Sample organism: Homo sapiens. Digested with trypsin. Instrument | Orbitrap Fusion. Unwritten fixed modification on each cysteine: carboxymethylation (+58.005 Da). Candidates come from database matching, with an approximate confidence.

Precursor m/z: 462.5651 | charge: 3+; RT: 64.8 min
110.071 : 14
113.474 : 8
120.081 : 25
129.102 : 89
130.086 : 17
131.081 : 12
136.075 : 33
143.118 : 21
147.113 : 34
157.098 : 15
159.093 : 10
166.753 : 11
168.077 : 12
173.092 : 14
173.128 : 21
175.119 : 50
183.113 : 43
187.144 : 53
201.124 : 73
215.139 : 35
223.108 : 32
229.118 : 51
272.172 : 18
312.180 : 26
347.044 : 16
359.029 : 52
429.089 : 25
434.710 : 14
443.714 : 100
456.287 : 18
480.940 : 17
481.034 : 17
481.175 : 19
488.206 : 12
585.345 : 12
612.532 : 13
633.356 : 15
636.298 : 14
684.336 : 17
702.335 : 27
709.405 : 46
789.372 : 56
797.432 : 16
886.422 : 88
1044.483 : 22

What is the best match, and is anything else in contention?
VEISAPSNFEHR
Estimated confidence: secure, 99%

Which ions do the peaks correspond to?
443.714 y7²⁺
886.422 y7
201.124 a2
789.372 y6
229.118 b2
175.119 y1
702.335 y5
312.180 y2
120.081 F immonium
1044.483 y9
434.710 y7-H2O²⁺
110.071 H immonium

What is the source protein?
Serine/threonine-protein kinase PAK 4 (PAK4, O96013), residues 9 to 20.